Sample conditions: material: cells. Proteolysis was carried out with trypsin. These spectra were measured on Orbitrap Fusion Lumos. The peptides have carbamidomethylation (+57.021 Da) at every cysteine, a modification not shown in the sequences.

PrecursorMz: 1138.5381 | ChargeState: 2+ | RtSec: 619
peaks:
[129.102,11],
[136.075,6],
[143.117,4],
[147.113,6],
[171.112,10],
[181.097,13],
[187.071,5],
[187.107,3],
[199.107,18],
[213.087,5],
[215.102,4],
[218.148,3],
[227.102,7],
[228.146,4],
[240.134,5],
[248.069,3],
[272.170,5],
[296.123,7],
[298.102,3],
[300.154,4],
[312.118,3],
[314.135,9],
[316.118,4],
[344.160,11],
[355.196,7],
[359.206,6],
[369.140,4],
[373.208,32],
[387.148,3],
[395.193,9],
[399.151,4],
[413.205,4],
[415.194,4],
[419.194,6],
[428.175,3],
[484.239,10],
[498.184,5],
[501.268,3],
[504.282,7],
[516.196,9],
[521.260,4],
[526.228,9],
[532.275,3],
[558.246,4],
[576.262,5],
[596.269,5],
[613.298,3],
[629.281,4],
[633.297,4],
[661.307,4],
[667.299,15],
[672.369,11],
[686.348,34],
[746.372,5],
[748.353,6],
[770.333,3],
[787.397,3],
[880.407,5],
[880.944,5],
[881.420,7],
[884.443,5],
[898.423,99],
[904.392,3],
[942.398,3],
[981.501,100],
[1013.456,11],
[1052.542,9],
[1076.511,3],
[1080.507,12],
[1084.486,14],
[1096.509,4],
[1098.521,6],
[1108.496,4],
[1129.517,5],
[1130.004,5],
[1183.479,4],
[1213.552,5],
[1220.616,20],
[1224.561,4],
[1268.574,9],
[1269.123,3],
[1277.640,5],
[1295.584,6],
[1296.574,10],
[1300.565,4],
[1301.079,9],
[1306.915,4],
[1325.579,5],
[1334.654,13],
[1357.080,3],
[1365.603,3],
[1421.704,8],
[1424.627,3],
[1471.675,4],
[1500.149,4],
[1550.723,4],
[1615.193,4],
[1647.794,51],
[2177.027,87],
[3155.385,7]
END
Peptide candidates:
1. EAEGELPESGGPAAPPDAELSPR (secure, 99%)
Elemental formula: C96H150N26O38
Monoisotopic mass: 2275.0604 Da
Mass error: +0.5 ppm
Matched intensity: 34%
Backbone bonds with an ion: 15 of 22
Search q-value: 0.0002
Observed mass: 2275.062 Da
Fragment assignments: {"int PAA": 240.134, "y2": 272.170, "int PES-18": 296.123, "int GEL": 300.154, "b3-18": 312.118, "int PES": 314.135, "y3": 359.206, "b4-18": 369.140, "b4": 387.148, "int PESGG": 428.175, "b5-18": 498.184, "b5": 516.196, "b6": 629.281, "y6": 672.369, "y7": 787.397, "y18^2": 880.944, "y8": 884.443, "b9": 942.398, "y9": 981.501, "y10": 1052.542, "prec-18^2": 1129.517, "prec-17^2": 1130.004, "y12": 1220.616, "b13": 1224.561, "y13": 1277.640, "b14": 1295.584, "y14": 1334.654, "y15": 1421.704, "b16-18": 1471.675, "y16": 1550.723, "y17": 1647.794}